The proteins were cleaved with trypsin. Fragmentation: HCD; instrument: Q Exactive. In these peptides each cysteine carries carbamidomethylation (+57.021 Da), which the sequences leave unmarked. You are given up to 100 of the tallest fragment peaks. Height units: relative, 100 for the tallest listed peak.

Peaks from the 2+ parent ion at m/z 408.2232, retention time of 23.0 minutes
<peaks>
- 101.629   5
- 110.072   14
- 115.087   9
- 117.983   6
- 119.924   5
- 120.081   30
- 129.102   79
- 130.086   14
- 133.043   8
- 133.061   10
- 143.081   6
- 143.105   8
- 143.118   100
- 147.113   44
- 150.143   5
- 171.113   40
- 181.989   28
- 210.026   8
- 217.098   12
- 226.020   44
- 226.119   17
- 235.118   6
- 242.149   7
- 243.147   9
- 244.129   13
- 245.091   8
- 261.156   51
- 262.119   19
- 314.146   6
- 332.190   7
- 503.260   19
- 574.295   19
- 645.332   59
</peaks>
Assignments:
147.11: y1+ +K
261.16: y2+ +N
332.19: y3+ +A
503.26: y5+ +GN
574.30: y6+ +A
645.33: y7+ +A
171.11: b2+ +AV
242.15: b3+ +A
129.10: y1-H2O+
130.09: y1-NH3+
243.15: y2-H2O+
244.13: y2-NH3+
143.12: a2+
115.09: int AA-CO
143.08: int AA
314.15: int AAGN
Proposed sequence: AVAAGNANK
Confidence in the match: secure, 99%
Modifications: none | Elemental formula: C33H58N12O12 | Calculated monoisotopic mass: 814.4297 Da | Mass error: +2.6 ppm | Explained intensity: 67% | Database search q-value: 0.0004 | Order taken from the database: A1-V2, G5-N6